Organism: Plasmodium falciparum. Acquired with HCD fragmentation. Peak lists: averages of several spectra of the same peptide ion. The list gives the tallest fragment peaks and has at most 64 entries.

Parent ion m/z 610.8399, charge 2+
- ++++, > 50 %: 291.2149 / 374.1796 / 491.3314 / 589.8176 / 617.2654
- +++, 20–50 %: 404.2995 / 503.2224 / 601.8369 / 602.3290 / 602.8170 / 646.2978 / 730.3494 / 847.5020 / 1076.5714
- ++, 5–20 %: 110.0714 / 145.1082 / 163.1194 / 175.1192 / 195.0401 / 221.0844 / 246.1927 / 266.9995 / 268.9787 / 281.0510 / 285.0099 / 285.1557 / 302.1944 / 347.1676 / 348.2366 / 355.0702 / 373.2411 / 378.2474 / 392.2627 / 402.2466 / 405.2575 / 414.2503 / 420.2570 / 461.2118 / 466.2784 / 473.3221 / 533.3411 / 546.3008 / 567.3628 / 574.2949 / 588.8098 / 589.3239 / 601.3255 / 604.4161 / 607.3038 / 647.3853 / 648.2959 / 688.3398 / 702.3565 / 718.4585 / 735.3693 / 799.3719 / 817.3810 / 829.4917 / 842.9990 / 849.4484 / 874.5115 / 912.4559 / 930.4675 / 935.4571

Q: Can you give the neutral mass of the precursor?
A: Subtract 1.00728 from the m/z and multiply the result by 2: 1219.665 Da.

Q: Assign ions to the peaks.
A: 291.2149 -> y1 | 404.2995 -> y2 | 491.3314 -> y3 | 604.4161 -> y4 | 718.4585 -> y5 | 847.5020 -> y6 | 374.1796 -> b3 | 503.2224 -> b4 | 617.2654 -> b5 | 730.3494 -> b6 | 817.3810 -> b7 | 930.4675 -> b8 | 473.3221 -> y3-H2O | 829.4917 -> y6-H2O | 799.3719 -> b7-H2O | 912.4559 -> b8-H2O | 702.3565 -> a6 | 601.8369 -> p-H2O²⁺ | 602.3290 -> p-NH3²⁺ | 145.1082 -> tag ion

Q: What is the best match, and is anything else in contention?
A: (+144.10)-GGDENISLK(+144.10) (confidence 99%)

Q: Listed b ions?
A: b3, b4, b5, b6, b7 and b8.

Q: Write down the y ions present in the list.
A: y1, y2, y3, y4, y5 and y6.

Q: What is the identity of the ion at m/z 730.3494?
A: Ion b6 is the peak at m/z 730.3494: the first 6 residues (GGDENI), charge 1+.